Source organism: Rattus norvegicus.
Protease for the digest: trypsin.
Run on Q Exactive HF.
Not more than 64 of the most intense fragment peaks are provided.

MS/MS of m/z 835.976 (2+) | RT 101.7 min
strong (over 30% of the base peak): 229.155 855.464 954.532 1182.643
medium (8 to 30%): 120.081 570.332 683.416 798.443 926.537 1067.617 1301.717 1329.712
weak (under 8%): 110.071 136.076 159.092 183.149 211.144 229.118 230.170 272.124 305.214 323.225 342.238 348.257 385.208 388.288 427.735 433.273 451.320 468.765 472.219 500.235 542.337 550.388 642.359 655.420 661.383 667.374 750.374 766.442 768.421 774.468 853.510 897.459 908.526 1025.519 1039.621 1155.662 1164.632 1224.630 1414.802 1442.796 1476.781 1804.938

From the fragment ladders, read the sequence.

The precursor's neutral mass is 1669.937 Da, given m/z 835.976 and charge 2+.

The b ladder begins at 1.007 (a proton) and is read from the N-terminus:
b1 433.273: +432.266 = Q with the terminal +304.21
b2 570.332: +137.059 = H
b3 683.416: +113.084 = L/I
b4 798.443: +115.027 = D
b5 855.464: +57.021 = G
b6 954.532: +99.068 = V
b7 1067.617: +113.085 = L/I
b8 1182.643: +115.026 = D
b9 1329.712: +147.069 = F
b10 1442.796: +113.084 = L/I
Between the last b ion and the whole peptide (MH+ - H2O): 210.14 = a mass that would fit L/I + P

So far the sequence reads [+304.2071]-QHLDGVLDFL[210.14 Da], with masses in place of the unread parts. L = Leu or Ile.

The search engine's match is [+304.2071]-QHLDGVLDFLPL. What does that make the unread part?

PL weighs 210.137, for the gap of 210.14.
Its calculated mass is 1669.936 Da, and the precursor gives 1669.937.

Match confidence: confident
Assignments: 110.071 imm H; 120.081 imm F; 211.144 y2-H2O; 229.118 internal LD; 229.155 y2; 272.124 internal DGV; 305.214 tag ion; 342.238 y3; 385.208 internal LDGV; 433.273 b1; 468.765 b6-H2O++; 542.337 a2; 570.332 b2; 655.420 a3; 683.416 b3; 798.443 b4; 855.464 b5; 926.537 a6; 954.532 b6; 1039.621 a7; 1067.617 b7; 1164.632 b8-H2O; 1182.643 b8; 1301.717 a9; 1329.712 b9; 1414.802 a10; 1442.796 b10